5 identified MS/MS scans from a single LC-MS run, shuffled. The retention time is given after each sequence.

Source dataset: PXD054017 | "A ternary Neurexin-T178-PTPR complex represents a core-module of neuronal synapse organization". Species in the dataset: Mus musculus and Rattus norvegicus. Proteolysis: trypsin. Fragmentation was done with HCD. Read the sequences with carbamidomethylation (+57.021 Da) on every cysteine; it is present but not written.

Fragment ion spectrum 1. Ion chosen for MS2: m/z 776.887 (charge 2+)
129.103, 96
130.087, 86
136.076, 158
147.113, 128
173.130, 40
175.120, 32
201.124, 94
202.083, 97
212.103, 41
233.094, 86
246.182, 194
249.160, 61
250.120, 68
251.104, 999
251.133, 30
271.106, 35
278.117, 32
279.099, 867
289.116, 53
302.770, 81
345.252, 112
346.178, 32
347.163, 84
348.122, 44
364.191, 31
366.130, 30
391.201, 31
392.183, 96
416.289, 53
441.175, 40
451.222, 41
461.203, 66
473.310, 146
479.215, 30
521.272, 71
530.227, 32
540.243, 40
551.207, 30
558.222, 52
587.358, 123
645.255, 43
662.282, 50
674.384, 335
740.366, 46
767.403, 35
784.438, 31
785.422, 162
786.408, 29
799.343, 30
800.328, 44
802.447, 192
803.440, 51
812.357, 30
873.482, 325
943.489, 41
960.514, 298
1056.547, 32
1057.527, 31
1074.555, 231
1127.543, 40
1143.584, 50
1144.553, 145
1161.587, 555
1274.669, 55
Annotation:
147.113,y1 +K
246.182,y2 +V
345.252,y3 +V
416.289,y4 +A
473.310,y5 +G
587.358,y6 +N
674.384,y7 +S
802.447,y8 +Q
873.482,y9 +A
960.514,y10 +S
1074.555,y11 +N
1161.587,y12 +S
1274.669,y13 +I
279.099,b2 +N[+0.9840]Y
392.183,b3 +I
479.215,b4 +S
129.103,y1-18
130.087,y1-17
784.438,y8-18
785.422,y8-17
943.489,y10-17
1056.547,y11-18
1057.527,y11-17
1143.584,y12-18
1144.553,y12-17
461.203,b4-18
662.282,b6-18
251.104,a2
364.191,a3
451.222,a4
173.130,internal IS-28
201.124,internal IS
202.083,internal SN
271.106,internal SNS-18
289.116,internal SNS
136.076,Imm-Y
Best match: N[+0.9840]YISNSAQSNGAVVK
Posterior probability: 98%
Retention time: 36.9 min

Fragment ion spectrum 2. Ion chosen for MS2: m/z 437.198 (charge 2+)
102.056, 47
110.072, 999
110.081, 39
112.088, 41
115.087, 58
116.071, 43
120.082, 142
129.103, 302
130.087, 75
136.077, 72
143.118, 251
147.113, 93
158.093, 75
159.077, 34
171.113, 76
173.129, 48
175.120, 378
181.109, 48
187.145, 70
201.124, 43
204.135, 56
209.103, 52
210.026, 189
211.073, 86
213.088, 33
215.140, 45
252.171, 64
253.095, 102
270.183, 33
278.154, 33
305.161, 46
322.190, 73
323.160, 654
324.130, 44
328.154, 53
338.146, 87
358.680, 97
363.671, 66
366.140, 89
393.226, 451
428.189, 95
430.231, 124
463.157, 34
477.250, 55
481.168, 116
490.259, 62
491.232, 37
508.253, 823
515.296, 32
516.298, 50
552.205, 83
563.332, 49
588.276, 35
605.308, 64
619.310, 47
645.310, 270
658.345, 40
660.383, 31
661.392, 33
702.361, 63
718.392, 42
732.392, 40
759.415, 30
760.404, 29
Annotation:
175.120,y1 +R
322.190,y2 +F
393.226,y3 +A
508.253,y4 +D
645.310,y5 +H
323.160,y5(2+)
358.680,y6(2+) +A
366.140,b3 +[+27.9949]-EAH
481.168,b4 +D
552.205,b5 +A
158.093,y1-17
305.161,y2-17
491.232,y4-17
211.073,b2-18
463.157,b4-18
338.146,a3
428.189,precursor-18(2+)
181.109,internal AH-28
209.103,internal AH
253.095,internal HD
324.130,internal AHD
102.056,Imm-E
110.072,Imm-H
112.088,Imm-R-17
120.082,Imm-F
Best match: [+27.9949]-EAHDAFR
Posterior probability: 85%
Retention time: 25.3 min

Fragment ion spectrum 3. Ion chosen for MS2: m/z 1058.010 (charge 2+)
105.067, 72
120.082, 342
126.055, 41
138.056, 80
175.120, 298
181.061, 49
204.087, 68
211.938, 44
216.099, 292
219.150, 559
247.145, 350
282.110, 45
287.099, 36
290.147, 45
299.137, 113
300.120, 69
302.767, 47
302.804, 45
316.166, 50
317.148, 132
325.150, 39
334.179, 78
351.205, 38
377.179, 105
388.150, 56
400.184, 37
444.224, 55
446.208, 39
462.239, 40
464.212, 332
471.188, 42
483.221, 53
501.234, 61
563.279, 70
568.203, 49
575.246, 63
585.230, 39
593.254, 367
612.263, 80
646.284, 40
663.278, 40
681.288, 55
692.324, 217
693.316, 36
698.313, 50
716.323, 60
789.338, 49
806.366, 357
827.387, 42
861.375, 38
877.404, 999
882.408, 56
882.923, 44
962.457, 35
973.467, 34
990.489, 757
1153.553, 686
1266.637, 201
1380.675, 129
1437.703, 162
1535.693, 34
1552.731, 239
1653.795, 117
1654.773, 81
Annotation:
175.120,y1 +R
290.147,y2 +D
377.179,y3 +S
464.212,y4 +S
593.254,y5 +E
692.324,y6 +V
806.366,y7 +N
877.404,y8 +A
990.489,y9 +I
1153.553,y10 +Y
1266.637,y11 +L
1380.675,y12 +N
1437.703,y13 +G
1552.731,y14 +N[+0.9840]
827.387,y15(2+) +T
247.145,b2 +FV
334.179,b3 +S
462.239,b4 +Q
563.279,b5 +T
962.457,b9
575.246,y5-18
789.338,y7-17
973.467,y9-17
1535.693,y14-17
882.408,y16-18(2+)
316.166,b3-18
444.224,b4-18
219.150,a2
216.099,internal SQ
287.099,internal N[+0.9840]GN
299.137,internal SQT-18
317.148,internal SQT
388.150,internal TN[+0.9840]GN
400.184,internal N[+0.9840]GNL
120.082,Imm-F
Best match: FVSQTN[+0.9840]GNLYIANVESSDR
Posterior probability: 99%
Retention time: 52.7 min

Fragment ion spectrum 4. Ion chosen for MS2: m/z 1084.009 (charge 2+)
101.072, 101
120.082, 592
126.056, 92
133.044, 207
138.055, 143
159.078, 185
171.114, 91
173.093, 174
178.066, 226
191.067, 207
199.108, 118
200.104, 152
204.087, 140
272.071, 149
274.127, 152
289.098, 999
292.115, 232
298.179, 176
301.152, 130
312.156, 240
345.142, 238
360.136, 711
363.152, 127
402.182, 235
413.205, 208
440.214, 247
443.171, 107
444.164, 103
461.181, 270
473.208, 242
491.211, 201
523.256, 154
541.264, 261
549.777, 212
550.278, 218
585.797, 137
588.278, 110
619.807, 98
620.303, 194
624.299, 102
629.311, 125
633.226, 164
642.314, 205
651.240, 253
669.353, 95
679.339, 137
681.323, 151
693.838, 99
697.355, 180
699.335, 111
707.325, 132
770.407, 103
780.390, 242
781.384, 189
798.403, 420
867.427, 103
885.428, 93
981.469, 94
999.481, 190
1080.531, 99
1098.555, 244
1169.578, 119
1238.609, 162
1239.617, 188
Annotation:
191.067,y2 +GD
292.115,y3 +T
363.152,y4 +A
491.211,y5 +Q
651.240,y6 +C
199.108,b2 +TP
298.179,b3 +V
413.205,b4 +D
541.264,b5 +Q
642.314,b6 +T
699.335,b7 +G
798.403,b8 +V
885.428,b9 +S
999.481,b11 +GG
1098.555,b12 +V
1169.578,b13 +A
345.142,y4-18
473.208,y5-18
633.226,y6-18
523.256,b5-18
624.299,b6-18
681.323,b7-18
780.390,b8-18
781.384,b8-17
867.427,b9-18
981.469,b11-18
1080.531,b12-18
1238.609,b14-18
171.114,a2
770.407,a8
159.078,internal TG
173.093,internal AT
200.104,internal QA
289.098,internal CQ
301.152,internal QAT
312.156,internal PVD
360.136,internal CQA
402.182,internal ICQ
440.214,internal PVDQ
461.181,internal CQAT
101.072,Imm-Q
120.082,Imm-F
133.044,Imm-C(cam)
1239.617,b14-18 isotope
Best match: TPVDQTGVSGGVASFICQATGD
Posterior probability: 99%
Retention time: 69.5 min

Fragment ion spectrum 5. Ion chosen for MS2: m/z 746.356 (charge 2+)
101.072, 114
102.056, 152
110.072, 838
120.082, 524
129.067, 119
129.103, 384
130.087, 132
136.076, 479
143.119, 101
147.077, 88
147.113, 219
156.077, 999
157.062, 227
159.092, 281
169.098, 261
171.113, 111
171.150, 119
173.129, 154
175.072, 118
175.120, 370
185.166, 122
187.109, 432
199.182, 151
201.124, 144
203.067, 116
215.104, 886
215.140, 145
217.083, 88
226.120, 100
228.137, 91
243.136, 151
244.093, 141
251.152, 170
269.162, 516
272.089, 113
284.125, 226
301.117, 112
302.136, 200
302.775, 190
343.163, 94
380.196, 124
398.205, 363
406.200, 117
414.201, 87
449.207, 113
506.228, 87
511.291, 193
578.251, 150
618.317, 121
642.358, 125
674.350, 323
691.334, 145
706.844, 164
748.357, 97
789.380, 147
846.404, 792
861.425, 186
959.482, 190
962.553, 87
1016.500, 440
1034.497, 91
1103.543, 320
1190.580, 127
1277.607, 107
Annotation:
156.077,y1 +H
269.162,y2 +L
398.205,y3 +E
511.291,y4 +L
674.350,y5 +Y
789.380,y6 +D
846.404,y7 +G
959.482,y8 +L
1016.500,y9 +G
1103.543,y10 +S
1190.580,y11 +S
1277.607,y12 +S
215.104,b2 +VD
302.136,b3 +S
251.152,y2-18
380.196,y3-18
284.125,b3-18
187.109,a2
143.119,internal GL-28
147.077,internal SS-28
157.062,internal SS-18
171.113,internal GL
175.072,internal SS
203.067,internal DS
215.140,internal LE-28
228.137,internal GLG
243.136,internal LE
343.163,internal GLGD
406.200,internal YLE
449.207,internal LGDY
102.056,Imm-E
110.072,Imm-H
136.076,Imm-Y
Best match: VDSSSGLGDYLELH
Posterior probability: 99%
Retention time: 59.3 min